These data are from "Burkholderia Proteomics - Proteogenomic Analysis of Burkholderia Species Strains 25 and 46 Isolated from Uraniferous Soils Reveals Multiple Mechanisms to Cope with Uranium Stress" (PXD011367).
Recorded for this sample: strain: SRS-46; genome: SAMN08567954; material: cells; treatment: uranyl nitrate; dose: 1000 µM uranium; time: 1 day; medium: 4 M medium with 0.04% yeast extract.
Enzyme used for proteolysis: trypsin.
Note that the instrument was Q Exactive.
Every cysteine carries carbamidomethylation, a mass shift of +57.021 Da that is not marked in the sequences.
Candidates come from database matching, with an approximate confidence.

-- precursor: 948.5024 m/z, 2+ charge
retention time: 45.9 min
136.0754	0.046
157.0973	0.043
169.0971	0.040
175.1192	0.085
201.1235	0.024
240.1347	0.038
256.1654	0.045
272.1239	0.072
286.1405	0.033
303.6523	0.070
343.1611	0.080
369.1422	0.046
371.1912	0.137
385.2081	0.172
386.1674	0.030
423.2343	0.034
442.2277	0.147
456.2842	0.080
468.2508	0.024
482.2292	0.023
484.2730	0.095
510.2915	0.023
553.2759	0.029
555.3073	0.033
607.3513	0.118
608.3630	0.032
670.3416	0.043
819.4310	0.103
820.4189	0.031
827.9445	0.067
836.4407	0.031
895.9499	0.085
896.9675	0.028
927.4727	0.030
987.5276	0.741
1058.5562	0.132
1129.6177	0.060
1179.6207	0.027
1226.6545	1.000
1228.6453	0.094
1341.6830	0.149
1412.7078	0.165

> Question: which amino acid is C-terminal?
It is arginine (R).

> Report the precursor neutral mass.
By the relation M = (m/z − 1.00728) × 2, M is 1894.990 Da.

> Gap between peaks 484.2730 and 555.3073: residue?
That is a gap of 71.0343, so it matches alanine (A) (residue mass 71.0371).

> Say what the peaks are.
m/z 1226.6545: y12
m/z 987.5276: y9
m/z 385.2081: b4
m/z 1412.7078: y14
m/z 1341.6830: y13
m/z 371.1912: internal DVGV
m/z 1058.5562: y10
m/z 607.3513: y5
m/z 819.4310: y7
m/z 484.2730: b5
m/z 175.1192: y1
m/z 343.1611: internal GVAD
m/z 456.2842: a5
m/z 272.1239: internal DVG
m/z 1129.6177: y11
m/z 256.1654: internal VGV
m/z 670.3416: b7
m/z 157.0973: internal VG
m/z 169.0971: internal PA
m/z 240.1347: internal PAA
m/z 423.2343: y3
m/z 286.1405: internal VAD
m/z 555.3073: b6
m/z 820.4189: b9-H2O
m/z 201.1235: a2

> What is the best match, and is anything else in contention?
IDVGVADPAAPAPDALTFR
Probability: 0.98

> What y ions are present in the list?
y1, y3, y5, y7, y9, y10, y11, y12, y13 and y14.